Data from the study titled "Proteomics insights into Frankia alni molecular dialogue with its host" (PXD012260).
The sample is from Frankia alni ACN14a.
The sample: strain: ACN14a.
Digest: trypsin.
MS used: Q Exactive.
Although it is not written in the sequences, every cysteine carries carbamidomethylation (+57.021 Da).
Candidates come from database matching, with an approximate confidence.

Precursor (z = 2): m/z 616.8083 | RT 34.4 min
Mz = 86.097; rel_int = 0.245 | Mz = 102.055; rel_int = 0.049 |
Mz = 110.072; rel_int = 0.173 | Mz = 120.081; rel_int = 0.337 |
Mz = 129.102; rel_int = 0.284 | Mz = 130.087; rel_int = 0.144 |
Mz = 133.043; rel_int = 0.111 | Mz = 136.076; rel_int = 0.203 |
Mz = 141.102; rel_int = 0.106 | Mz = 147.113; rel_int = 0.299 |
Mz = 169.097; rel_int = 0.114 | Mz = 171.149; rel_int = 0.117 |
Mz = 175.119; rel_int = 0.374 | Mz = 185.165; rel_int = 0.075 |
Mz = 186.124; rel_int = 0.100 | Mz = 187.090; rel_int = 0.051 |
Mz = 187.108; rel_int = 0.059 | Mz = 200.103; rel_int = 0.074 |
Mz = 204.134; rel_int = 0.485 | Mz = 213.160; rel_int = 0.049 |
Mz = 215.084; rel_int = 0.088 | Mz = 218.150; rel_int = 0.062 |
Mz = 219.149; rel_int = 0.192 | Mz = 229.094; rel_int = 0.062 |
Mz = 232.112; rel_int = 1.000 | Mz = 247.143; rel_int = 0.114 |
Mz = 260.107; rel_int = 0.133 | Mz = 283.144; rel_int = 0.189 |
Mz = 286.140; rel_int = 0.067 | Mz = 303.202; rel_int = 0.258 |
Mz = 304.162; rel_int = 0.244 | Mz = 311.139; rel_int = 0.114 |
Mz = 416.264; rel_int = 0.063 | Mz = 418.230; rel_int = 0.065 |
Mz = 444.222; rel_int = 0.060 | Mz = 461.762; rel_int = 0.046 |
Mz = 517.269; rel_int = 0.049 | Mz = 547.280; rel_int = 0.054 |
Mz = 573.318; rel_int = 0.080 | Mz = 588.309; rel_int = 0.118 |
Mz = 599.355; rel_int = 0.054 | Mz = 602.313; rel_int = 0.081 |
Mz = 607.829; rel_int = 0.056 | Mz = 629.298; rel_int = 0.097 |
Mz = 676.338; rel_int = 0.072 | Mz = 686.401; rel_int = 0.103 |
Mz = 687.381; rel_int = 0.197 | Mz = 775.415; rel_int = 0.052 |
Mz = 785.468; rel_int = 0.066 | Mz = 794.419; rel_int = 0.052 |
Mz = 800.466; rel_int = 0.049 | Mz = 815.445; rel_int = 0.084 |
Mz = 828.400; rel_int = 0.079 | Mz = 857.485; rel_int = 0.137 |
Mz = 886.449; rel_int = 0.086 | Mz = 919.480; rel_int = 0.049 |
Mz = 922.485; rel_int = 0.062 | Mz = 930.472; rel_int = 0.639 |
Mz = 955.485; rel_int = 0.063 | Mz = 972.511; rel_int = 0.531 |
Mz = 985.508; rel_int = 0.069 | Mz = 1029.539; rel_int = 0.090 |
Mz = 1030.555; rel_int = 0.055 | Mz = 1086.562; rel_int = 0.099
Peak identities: H immonium 110.072, F immonium 120.081, y1-H2O 129.102, y1-NH3 130.087, Y immonium 136.076, y1 147.113, y2 218.150, a2 283.144, b2 311.139, y6 676.338, y7 775.415, y8 922.485
Top hit: FYFVHSYAAK [0.90]; alternatively CVDGIVANVER at M+1 [0.05]
Calculated monoisotopic mass: 1231.6026 Da
Precursor mass error: -0.4 ppm
Intensity explained: 21%
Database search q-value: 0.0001
Taxon: Frankia alni
Order taken from the database: F1-Y2, H5-A8
Likely co-fragmented peptide: MRATLLEDVGK, 2+, precursor 616.84. Ions: y2 204.134, y3 303.202, y4 418.230, b5 573.318, b6 686.401, b7 815.445, b8 930.472, b9 1029.539, b10 1086.562